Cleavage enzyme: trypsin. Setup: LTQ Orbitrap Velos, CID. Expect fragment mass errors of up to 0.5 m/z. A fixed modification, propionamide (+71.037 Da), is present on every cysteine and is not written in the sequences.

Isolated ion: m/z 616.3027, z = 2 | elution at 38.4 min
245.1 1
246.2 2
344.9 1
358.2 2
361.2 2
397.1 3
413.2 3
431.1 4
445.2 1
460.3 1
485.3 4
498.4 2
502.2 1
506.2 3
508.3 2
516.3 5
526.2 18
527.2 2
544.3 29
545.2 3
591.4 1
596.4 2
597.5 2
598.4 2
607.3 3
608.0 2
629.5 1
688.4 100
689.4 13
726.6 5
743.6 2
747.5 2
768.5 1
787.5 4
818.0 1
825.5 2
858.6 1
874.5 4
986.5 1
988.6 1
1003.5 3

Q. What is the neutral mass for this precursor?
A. 1230.591 Da [(m/z − 1.00728) × 2].

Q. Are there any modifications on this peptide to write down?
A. No, nothing to report.

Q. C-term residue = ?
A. It is arginine (R).

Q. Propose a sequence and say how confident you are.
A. {"IDESVPMVDAR": "99%"}

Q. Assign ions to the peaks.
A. 246.2 -> y2; 361.2 -> y3; 460.3 -> y4; 516.3 -> a5; 526.2 -> b5-H2O; 527.2 -> b5-H2O 13C; 544.3 -> b5; 545.2 -> b5 13C; 607.3 -> p-H2O++; 688.4 -> y6; 689.4 -> y6 13C; 787.5 -> y7; 874.5 -> y8; 1003.5 -> y9

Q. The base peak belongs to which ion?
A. At m/z 688.4: y6, corresponding to the last 6 residues (PMVDAR), charge 1+.

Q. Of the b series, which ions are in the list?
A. b5.